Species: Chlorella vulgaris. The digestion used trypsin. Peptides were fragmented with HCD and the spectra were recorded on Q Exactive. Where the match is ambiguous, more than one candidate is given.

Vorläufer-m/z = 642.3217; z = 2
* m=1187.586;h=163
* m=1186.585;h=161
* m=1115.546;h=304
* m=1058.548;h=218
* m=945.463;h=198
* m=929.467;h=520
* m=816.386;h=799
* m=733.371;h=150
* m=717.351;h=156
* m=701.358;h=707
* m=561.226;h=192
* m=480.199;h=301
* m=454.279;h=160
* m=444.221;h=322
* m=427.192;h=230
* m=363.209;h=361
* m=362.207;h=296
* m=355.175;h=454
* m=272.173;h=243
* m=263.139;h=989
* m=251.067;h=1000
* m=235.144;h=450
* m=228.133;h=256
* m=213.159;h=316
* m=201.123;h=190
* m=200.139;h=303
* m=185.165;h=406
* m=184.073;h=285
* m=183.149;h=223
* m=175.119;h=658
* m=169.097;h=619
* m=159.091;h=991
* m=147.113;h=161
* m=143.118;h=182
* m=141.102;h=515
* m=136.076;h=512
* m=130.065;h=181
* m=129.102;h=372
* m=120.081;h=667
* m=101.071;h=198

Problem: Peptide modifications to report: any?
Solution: None to report.

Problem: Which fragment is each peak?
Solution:
159.09 → W immonium
816.39 → y8
701.36 → y7
175.12 → y1
169.10 → b2
929.47 → y9
141.10 → a2
355.18 → b3
444.22 → y4
1115.55 → y10
427.19 → y4-NH3
201.12 → int(SL)
1187.59 → y11 M+1
1186.59 → y11

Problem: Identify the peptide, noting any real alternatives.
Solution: PAWLDGSLPGDR
Confidence: confident, 99%